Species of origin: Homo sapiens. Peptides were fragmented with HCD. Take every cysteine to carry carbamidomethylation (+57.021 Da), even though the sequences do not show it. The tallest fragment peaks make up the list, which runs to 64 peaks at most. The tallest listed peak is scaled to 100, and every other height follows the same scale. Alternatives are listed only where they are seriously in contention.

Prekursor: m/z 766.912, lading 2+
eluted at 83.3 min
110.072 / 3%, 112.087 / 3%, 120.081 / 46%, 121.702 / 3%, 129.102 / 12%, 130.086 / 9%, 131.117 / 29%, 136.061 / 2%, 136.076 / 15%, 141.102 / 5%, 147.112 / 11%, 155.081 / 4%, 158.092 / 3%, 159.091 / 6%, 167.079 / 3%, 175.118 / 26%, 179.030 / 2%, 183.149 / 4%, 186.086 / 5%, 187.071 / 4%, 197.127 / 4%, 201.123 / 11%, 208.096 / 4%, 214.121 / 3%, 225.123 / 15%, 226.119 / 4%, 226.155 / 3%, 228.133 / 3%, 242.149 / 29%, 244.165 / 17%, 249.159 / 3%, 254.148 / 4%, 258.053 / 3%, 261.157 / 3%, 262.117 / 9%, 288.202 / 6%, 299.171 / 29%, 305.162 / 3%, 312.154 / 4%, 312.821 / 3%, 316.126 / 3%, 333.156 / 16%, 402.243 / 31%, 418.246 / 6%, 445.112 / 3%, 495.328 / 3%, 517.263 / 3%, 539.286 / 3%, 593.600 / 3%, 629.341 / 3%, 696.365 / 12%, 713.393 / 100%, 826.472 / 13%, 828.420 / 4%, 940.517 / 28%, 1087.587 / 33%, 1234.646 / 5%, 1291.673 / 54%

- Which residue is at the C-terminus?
  That is arginine (R).

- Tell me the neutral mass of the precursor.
  The neutral mass is 1531.809 Da, from (m/z − 1.00728) × 2.

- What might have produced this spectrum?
  1. IQGFFNIPVDNLR, 99%

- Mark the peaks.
  713.39 is y6, 1291.67 is y11, 120.08 is imm(F), 1087.59 is y9, 402.24 is y3, 242.15 is b2, 299.17 is b3, 940.52 is y8, 175.12 is y1, 333.16 is QGF internal, 225.12 is b2-NH3, 826.47 is y7, 696.37 is y6-NH3, 262.12 is FN internal, 288.20 is y2, 1234.65 is y10, 186.09 is QG internal, 197.13 is PV internal, 312.15 is PVD internal, 112.09 is imm(R-NH3), 228.13 is NI internal, 158.09 is y1-NH3

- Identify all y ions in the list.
  y1, y2, y3, y6, y7, y8, y9, y10 and y11.

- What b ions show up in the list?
  b2 and b3.